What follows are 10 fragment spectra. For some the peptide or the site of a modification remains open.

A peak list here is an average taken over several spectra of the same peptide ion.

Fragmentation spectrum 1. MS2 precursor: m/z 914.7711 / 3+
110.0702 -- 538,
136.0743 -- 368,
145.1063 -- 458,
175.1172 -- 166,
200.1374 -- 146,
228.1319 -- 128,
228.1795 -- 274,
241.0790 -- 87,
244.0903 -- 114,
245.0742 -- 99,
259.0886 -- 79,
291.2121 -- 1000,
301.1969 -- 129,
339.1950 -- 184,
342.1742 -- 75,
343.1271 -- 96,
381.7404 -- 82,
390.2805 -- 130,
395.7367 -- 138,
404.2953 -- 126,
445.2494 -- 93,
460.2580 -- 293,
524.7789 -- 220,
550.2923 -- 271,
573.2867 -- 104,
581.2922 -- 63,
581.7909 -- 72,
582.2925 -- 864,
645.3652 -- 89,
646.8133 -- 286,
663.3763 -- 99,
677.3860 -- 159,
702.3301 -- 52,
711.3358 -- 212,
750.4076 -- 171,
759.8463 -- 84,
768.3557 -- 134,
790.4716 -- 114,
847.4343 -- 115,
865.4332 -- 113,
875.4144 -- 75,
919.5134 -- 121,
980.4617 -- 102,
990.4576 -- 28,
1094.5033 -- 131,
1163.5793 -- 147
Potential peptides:
#1 (+144.10)-MK(+144.10)ELEEDEENLNDDSLK(+144.10)GDS - 99%
Modified residues: an iTRAQ 4-plex tag on the N-terminus, an iTRAQ 4-plex tag on K2 and an iTRAQ 4-plex tag on K17; Formula: C104[13C]9H184N27[15N]3O46S; Monoisotopic mass: 2741.2915 Da; Backbone bonds with an ion: 14 of 19
Ion assignments:
mz,ion
145.1063,whole tag
200.1374,internal NL-CO
228.1319,internal NL
241.0790,internal EE-H2O
244.0903,internal EN
245.0742,internal ED
259.0886,internal EE
339.1950,b3++
342.1742,internal NLN
395.7367,b4++
445.2494,internal K(+144.10)GD
460.2580,b5++
524.7789,b6++
550.2923,y4
573.2867,b7-H2O++
582.2925,b7++
645.3652,y5-H2O
646.8133,b8++
663.3763,y5
677.3860,b3
702.3301,b9-H2O++
711.3358,b9++
750.4076,y6
759.8463,b10-NH3++
768.3557,b10++
790.4716,b4
865.4332,y7
919.5134,b5
980.4617,y8
1094.5033,y9
1163.5793,b7

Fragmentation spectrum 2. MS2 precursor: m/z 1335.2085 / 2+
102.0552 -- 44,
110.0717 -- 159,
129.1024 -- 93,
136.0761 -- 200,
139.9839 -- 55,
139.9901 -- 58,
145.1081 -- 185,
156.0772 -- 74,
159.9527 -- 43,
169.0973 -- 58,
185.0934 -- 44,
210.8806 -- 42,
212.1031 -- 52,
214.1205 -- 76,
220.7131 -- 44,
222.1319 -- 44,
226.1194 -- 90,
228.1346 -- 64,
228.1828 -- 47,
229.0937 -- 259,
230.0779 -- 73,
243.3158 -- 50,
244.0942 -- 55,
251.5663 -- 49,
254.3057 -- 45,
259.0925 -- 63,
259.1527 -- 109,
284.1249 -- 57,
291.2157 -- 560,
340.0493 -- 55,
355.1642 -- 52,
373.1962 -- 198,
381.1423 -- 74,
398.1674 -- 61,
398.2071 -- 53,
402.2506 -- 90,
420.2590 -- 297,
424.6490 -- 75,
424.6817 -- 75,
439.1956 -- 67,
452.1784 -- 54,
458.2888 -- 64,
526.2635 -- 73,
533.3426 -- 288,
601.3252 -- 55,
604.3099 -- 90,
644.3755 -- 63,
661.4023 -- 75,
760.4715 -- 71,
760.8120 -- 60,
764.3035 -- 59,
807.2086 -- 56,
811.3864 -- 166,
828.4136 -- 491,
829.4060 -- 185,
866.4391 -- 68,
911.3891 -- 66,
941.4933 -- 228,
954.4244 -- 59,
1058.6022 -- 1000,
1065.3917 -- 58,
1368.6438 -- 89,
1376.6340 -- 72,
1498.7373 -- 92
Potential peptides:
#1 (+144.10)-NNLNNNITDNNIIPSNVQIEK(+144.10) - 99%
Modified residues: an iTRAQ 4-plex tag on the N-terminus and an iTRAQ 4-plex tag on K21; Formula: C107[13C]6H189N33[15N]2O39; Monoisotopic mass: 2668.4024 Da; Backbone bonds with an ion: 11 of 20
Ion assignments:
mz,ion
102.0552,imm. E
145.1081,whole tag
185.0934,internal PS
214.1205,internal NV
228.1346,internal NL
229.0937,internal NN
230.0779,internal DN
259.1527,b1
291.2157,y1
373.1962,b2
398.2071,internal PSNV
402.2506,y2-H2O
420.2590,y2
458.2888,a3
526.2635,internal PSNVQ
533.3426,y3
644.3755,y4-NH3
661.4023,y4
760.4715,y5
811.3864,b6-NH3
828.4136,b6
829.4060,b6 13C
941.4933,b7
1058.6022,y8
1498.7373,b12

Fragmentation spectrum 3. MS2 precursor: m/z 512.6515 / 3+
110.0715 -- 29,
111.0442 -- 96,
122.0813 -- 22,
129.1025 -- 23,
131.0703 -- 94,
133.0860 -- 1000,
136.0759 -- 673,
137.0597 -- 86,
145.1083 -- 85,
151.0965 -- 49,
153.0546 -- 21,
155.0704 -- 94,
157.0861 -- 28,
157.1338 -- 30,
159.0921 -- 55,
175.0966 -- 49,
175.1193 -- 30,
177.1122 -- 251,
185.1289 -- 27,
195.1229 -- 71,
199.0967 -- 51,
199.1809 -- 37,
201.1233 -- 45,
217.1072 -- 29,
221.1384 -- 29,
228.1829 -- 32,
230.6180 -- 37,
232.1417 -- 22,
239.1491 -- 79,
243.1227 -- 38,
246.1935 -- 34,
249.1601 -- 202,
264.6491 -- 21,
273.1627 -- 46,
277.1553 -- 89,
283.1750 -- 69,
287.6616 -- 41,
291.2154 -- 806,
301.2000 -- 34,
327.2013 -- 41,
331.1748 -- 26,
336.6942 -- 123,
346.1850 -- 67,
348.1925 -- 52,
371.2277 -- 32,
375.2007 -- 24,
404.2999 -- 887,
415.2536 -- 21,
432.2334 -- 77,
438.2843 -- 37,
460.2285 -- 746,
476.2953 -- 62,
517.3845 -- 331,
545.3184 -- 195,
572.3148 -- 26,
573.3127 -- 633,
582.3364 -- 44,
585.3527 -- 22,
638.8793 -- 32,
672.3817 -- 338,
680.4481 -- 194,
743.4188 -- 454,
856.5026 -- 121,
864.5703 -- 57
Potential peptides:
#1 (+144.10)-SNNIVALYILK(+144.10) - 99%
Modified residues: an iTRAQ 4-plex tag on the N-terminus and an iTRAQ 4-plex tag on K11; Formula: C66[13C]6H122N16[15N]2O18; Monoisotopic mass: 1534.9326 Da; Backbone bonds with an ion: 10 of 10; Source protein: High molecular weight rhoptry protein 2 (RhopH2, C0H571)
Ion assignments:
mz,ion
136.0759,imm. Y
145.1083,whole tag
157.1338,internal AL-CO
185.1289,internal AL
232.1417,b1
249.1601,internal LY-CO
277.1553,internal LY
291.2154,y1
327.2013,internal NIV
346.1850,b2
348.1925,internal ALY
404.2999,y2
432.2334,a3
460.2285,b3
517.3845,y3
545.3184,a4
573.3127,b4
672.3817,b5
680.4481,y4
743.4188,b6
856.5026,b7
864.5703,y6

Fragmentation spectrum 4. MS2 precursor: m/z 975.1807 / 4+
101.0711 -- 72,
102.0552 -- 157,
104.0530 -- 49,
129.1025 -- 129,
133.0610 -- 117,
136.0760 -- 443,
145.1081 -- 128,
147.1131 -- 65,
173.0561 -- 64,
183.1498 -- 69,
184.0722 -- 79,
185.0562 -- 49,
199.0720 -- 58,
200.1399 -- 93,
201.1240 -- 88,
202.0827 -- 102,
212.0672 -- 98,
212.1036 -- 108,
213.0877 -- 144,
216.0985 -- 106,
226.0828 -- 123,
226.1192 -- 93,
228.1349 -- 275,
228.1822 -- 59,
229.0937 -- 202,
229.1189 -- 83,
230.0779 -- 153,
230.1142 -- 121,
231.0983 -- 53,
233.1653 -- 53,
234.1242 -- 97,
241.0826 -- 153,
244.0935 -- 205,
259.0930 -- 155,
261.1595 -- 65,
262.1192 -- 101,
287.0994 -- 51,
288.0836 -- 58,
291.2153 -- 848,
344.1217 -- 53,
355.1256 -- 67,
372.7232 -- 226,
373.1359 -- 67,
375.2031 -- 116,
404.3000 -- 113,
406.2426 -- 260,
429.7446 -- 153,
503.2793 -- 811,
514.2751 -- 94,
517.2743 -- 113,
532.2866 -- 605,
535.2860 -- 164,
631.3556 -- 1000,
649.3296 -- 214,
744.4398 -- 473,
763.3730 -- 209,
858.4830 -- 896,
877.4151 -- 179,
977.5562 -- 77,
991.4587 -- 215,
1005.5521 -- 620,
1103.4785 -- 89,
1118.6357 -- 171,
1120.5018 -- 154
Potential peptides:
#1 (+144.10)-SATQVLNFLVNGDDGGDGNEEEENEENNNNEDK(+144.10) - 90%
Modified residues: an iTRAQ 4-plex tag on the N-terminus and an iTRAQ 4-plex tag on K33; Formula: C151[13C]6H241N45[15N]2O69; Monoisotopic mass: 3896.6936 Da; Backbone bonds with an ion: 14 of 32
Ion assignments:
mz,ion
101.0711,imm. Q
102.0552,imm. E
145.1081,whole tag
173.0561,internal GD
200.1399,internal QV-CO
212.1036,internal TQ-H2O
216.0985,internal NE-CO
226.0828,internal NE-H2O
228.1349,internal QV
229.0937,internal NN
230.0779,internal DGG
230.1142,internal TQ
231.0983,internal EE-CO
233.1653,internal FL-CO
234.1242,internal NF-CO
241.0826,internal EE-H2O
244.0935,internal NE
259.0930,internal EE
261.1595,internal FL
262.1192,internal NF
287.0994,internal NGD
288.0836,internal GDD
291.2153,y1
344.1217,internal GDGN
355.1256,internal NEE-H2O
373.1359,internal NEE
375.2031,internal LNF
406.2426,y2
514.2751,b4-H2O
517.2743,y3-H2O
532.2866,b4
535.2860,y3
631.3556,b5
649.3296,y4
744.4398,b6
763.3730,y5
858.4830,b7
877.4151,y6
977.5562,a8
991.4587,y7
1005.5521,b8
1103.4785,y8-NH3
1118.6357,b9
1120.5018,y8

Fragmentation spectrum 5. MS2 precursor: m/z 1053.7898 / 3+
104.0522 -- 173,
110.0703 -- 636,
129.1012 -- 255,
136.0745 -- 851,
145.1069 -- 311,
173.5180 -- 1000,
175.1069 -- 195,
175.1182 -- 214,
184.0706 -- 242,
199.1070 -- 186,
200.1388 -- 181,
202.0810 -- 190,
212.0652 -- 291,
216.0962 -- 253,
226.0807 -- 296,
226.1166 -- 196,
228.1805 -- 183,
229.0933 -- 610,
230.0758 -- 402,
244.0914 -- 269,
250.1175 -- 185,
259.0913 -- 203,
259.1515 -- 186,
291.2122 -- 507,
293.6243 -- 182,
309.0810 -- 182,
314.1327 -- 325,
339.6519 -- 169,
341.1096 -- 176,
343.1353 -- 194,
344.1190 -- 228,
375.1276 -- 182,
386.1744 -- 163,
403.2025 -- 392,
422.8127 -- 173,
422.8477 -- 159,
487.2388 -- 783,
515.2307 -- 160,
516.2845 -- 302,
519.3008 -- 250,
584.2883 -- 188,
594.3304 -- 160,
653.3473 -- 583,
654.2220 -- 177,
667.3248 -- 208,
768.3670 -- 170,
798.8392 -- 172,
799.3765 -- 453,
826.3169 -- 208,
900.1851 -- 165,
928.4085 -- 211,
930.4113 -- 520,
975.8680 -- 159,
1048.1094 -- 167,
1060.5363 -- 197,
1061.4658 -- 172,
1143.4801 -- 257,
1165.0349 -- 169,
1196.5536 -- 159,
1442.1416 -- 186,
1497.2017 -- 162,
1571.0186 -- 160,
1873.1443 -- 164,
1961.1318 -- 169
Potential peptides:
#1 (+144.10)-NNNPTNMMTYNNSNYVNTC(+57.02)DHINNR - 99%
Modified residues: an iTRAQ 4-plex tag on the N-terminus and carbamidomethylation on C19; Formula: C124[13C]3H195N42[15N]O46S3; Monoisotopic mass: 3158.3474 Da; Backbone bonds with an ion: 14 of 24
Ion assignments:
mz,ion
104.0522,imm. M
110.0703,imm. H
136.0745,imm. Y
145.1069,whole tag
175.1182,y1
184.0706,internal NS-H2O
199.1070,internal PT
202.0810,internal NS
216.0962,internal TN
229.0933,internal NN
259.1515,b1
386.1744,y3-NH3
403.2025,y3
487.2388,b3
515.2307,y8++
516.2845,y4
584.2883,b4
653.3473,y5
667.3248,b5-H2O
768.3670,y6
799.3765,b6
928.4085,y7
930.4113,b7
1048.1094,parent-NH3+++
1061.4658,b8
1143.4801,y9

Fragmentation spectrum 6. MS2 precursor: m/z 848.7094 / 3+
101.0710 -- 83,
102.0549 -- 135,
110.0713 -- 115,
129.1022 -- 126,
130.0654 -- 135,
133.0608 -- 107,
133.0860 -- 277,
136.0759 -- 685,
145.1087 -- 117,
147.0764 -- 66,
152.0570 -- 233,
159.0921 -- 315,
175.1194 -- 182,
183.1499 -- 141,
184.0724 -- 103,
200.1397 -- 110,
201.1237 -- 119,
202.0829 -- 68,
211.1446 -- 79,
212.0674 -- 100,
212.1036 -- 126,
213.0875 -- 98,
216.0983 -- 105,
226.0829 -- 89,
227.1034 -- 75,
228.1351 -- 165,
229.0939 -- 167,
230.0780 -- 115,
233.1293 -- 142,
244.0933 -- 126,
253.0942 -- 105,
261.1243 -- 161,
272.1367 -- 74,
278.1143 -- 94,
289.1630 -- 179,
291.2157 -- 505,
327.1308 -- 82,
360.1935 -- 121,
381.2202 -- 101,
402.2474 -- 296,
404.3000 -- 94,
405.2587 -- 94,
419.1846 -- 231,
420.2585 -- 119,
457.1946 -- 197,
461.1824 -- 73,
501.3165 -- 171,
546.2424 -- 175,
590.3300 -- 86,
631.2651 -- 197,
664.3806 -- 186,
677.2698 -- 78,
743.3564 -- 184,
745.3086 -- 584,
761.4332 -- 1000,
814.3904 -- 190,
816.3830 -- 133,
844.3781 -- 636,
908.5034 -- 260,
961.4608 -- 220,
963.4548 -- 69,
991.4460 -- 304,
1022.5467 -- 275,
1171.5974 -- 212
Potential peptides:
#1 (+144.10)-NC(+57.02)PDNVFSS(+79.97)NYNFPYVINR - 45%
#2 (+144.10)-NC(+57.02)PDNVFS(+79.97)SNYNFPYVINR - 35%
#3 (+144.10)-NC(+57.02)PDNVFSSNY(+79.97)NFPYVINR - 15%
Source protein: Bifunctional glucose-6-phosphate 1-dehydrogenase/6-phosphogluconolactonase (GluPho, Q8IKU0)
Ion assignments (best match):
mz,ion
136.0759,imm. Y
145.1087,whole tag
175.1194,y1
200.1397,internal IN-CO
202.0829,internal DN-CO
213.0875,internal PD
228.1351,internal IN
230.0780,internal DN
233.1293,internal PY-CO
261.1243,internal PY
272.1367,y2-NH3
278.1143,internal NY
289.1630,y2
327.1308,internal PDN
360.1935,internal PYV
381.2202,y6++
402.2474,y3
419.1846,b2
501.3165,y4
631.2651,b4
664.3806,y5
745.3086,b5
761.4332,y6
816.3830,a6
844.3781,b6
908.5034,y7
963.4548,a7
991.4460,b7
1022.5467,y8

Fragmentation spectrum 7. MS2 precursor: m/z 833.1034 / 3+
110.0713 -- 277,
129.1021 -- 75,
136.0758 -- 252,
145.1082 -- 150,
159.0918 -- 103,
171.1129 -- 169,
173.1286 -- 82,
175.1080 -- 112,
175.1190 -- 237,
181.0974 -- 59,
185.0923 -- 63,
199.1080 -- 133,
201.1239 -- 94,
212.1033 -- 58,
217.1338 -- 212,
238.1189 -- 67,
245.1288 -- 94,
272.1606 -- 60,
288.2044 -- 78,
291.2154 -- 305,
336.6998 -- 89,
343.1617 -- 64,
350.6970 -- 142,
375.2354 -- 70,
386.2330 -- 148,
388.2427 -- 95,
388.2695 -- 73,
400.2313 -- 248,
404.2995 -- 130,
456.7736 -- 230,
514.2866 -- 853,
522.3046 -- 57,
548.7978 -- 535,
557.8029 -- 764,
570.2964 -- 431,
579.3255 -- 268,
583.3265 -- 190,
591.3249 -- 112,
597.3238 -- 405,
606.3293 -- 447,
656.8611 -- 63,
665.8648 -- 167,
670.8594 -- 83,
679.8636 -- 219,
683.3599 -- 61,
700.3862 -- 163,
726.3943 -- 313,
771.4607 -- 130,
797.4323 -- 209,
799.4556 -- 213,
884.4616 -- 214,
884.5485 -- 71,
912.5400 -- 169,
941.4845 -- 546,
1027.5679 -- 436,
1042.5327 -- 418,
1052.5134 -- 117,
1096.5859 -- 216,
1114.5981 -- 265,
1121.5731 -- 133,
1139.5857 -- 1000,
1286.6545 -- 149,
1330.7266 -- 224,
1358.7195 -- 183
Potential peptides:
#1 (+144.10)-SRPSQVLDSPFPTGSAFGFSLR - 99%
Modified residues: an iTRAQ 4-plex tag on the N-terminus; Formula: C110[13C]3H173N30[15N]O33; Monoisotopic mass: 2496.2883 Da; Backbone bonds with an ion: 18 of 21
Ion assignments:
mz,ion
145.1082,whole tag
171.1129,internal PT-CO
173.1286,internal SL-CO
175.1190,y1
181.0974,internal PT-H2O
185.0923,internal PS
199.1080,internal PT
201.1239,internal SL
217.1338,internal PF-CO
245.1288,internal PF
288.2044,y2
343.1617,internal PTGS
350.6970,b5++
375.2354,y3
388.2427,b2
400.2313,b6++
456.7736,b7++
514.2866,b8++
522.3046,y4
548.7978,b9-H2O++
557.8029,b9++
570.2964,y11++
579.3255,y5
597.3238,b10-H2O++
606.3293,b10++
670.8594,b11-H2O++
679.8636,b11++
683.3599,b5-NH3
700.3862,b5
726.3943,y6
771.4607,a6
797.4323,y7
799.4556,b6
884.4616,y8
884.5485,a7
912.5400,b7
941.4845,y9
1027.5679,b8
1042.5327,y10
1096.5859,b9-H2O
1114.5981,b9
1121.5731,y11-H2O
1139.5857,y11
1286.6545,y12
1330.7266,a11
1358.7195,b11

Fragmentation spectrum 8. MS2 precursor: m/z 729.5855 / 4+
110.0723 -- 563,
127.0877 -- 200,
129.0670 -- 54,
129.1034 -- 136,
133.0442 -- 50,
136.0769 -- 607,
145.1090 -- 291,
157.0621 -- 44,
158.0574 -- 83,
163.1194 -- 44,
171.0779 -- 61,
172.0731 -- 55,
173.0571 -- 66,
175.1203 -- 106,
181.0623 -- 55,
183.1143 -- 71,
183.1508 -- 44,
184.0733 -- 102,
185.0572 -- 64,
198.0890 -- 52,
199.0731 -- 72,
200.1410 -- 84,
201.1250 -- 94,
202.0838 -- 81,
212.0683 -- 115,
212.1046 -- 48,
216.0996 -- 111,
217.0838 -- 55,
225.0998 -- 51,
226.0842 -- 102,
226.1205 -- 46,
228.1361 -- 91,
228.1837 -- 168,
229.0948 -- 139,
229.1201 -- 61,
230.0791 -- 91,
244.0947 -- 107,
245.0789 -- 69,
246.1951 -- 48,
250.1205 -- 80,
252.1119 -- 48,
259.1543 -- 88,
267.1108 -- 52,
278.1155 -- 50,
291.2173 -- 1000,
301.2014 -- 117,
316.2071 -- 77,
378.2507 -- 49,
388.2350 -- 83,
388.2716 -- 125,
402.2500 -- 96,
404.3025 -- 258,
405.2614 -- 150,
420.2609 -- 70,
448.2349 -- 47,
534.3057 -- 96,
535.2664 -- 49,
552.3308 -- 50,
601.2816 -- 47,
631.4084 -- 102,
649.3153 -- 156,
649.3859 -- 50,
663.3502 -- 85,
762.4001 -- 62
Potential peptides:
#1 (+144.10)-NFENINSQTC(+57.02)TNDIDENVENEK(+144.10) - 90%
Modified residues: an iTRAQ 4-plex tag on the N-terminus, carbamidomethylation on C10 and an iTRAQ 4-plex tag on K22; Formula: C113[13C]6H187N33[15N]2O48S; Monoisotopic mass: 2914.3130 Da; Backbone bonds with an ion: 8 of 21
Ion assignments:
mz,ion
133.0442,imm. C(cam)
145.1090,whole tag
259.1543,b1
291.2173,y1
402.2500,y2-H2O
420.2609,y2
534.3057,y3
535.2664,b3
649.3153,b4
663.3502,y4
762.4001,b5

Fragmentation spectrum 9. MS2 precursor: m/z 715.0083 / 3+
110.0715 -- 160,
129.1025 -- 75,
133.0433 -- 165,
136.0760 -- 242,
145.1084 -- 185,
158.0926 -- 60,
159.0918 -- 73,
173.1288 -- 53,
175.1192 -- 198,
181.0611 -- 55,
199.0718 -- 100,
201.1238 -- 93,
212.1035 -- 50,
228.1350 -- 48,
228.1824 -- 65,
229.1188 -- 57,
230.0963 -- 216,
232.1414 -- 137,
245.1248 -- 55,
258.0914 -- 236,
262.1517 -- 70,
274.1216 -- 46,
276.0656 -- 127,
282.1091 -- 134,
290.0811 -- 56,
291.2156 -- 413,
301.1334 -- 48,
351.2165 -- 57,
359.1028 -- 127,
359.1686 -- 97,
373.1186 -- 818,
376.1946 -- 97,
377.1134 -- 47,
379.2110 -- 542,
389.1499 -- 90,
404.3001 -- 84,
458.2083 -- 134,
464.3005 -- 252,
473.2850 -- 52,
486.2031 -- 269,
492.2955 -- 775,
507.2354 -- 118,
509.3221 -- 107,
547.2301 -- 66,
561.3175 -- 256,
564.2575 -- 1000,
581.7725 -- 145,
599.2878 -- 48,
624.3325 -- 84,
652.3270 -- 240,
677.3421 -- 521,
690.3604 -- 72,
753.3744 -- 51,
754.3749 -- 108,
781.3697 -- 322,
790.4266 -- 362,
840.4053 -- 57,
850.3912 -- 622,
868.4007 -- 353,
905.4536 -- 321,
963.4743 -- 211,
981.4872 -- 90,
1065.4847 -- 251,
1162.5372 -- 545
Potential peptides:
#1 (+144.10)-SFIC(+57.02)ESLPC(+57.02)DLIGMNSR - 99%
Modified residues: an iTRAQ 4-plex tag on the N-terminus, carbamidomethylation on C4 and carbamidomethylation on C9; Formula: C87[13C]3H147N24[15N]O29S3; Monoisotopic mass: 2142.0030 Da; Backbone bonds with an ion: 16 of 16
Ion assignments:
mz,ion
133.0433,imm. C(cam)
145.1084,whole tag
158.0926,y1-NH3
173.1288,internal SL-CO
175.1192,y1
201.1238,internal SL
229.1188,internal DL
230.0963,internal PC(+57.02)-CO
232.1414,b1
245.1248,y2-NH3
258.0914,internal PC(+57.02)
262.1517,y2
274.1216,y5-NH3++
276.0656,internal C(+57.02)D
290.0811,internal C(+57.02)E
351.2165,a2
359.1028,internal C(+57.02)ES-H2O
359.1686,y3-NH3
373.1186,internal PC(+57.02)D
376.1946,y3
377.1134,internal C(+57.02)ES
379.2110,b2
389.1499,internal C(+57.02)DL
458.2083,internal SLPC(+57.02)
464.3005,a3
486.2031,internal LPC(+57.02)D
492.2955,b3
507.2354,y4
547.2301,y5-NH3
564.2575,y5
581.7725,y10++
599.2878,internal PC(+57.02)DLI
624.3325,a4
652.3270,b4
677.3421,y6
753.3744,a5
781.3697,b5
790.4266,y7
840.4053,a6
850.3912,b6-H2O
868.4007,b6
905.4536,y8
963.4743,b7-H2O
981.4872,b7
1065.4847,y9
1162.5372,y10

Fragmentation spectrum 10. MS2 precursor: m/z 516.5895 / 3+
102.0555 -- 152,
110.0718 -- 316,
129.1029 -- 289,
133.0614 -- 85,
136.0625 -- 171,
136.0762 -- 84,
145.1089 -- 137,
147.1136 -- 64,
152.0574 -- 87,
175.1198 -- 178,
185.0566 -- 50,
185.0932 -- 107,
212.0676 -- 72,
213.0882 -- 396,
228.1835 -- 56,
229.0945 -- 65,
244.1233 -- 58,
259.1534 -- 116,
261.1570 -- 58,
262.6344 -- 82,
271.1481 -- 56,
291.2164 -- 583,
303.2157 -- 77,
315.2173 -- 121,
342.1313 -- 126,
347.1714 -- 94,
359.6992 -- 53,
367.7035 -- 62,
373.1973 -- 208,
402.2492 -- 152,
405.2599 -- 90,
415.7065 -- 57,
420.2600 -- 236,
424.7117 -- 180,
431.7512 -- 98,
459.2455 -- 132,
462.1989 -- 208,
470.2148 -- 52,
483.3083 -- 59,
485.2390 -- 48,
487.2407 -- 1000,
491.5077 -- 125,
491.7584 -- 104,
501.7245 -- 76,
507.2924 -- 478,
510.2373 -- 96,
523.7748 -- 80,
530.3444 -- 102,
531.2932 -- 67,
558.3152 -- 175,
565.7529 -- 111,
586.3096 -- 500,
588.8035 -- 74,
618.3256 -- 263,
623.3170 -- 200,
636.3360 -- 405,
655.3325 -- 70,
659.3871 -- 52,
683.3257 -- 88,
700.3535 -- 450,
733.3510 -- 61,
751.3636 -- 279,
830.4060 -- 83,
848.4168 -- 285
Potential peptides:
#1 (+144.10)-NNNVNPDESEK(+144.10) - 99%
Modified residues: an iTRAQ 4-plex tag on the N-terminus and an iTRAQ 4-plex tag on K11; Formula: C57[13C]6H102N18[15N]2O25; Monoisotopic mass: 1546.7467 Da; Backbone bonds with an ion: 10 of 10; Source protein: Structural maintenance of chromosomes protein 3 homolog (PFD0685c, Q8I1U7)
Ion assignments:
mz,ion
102.0555,imm. E
145.1089,whole tag
185.0932,internal PD-CO
213.0882,internal PD
229.0945,internal NN
259.1534,b1
291.2164,y1
342.1313,internal PDE
373.1973,b2
402.2492,y2-H2O
415.7065,y6-H2O++
420.2600,y2
424.7117,y6++
459.2455,a3
470.2148,b3-NH3
487.2407,b3
507.2924,y3
558.3152,a4
586.3096,b4
618.3256,y4-H2O
636.3360,y4
683.3257,b5-NH3
700.3535,b5
733.3510,y5-H2O
751.3636,y5
830.4060,y6-H2O
848.4168,y6

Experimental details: The biological material was derived from Plasmodium falciparum. Fragmentation by HCD.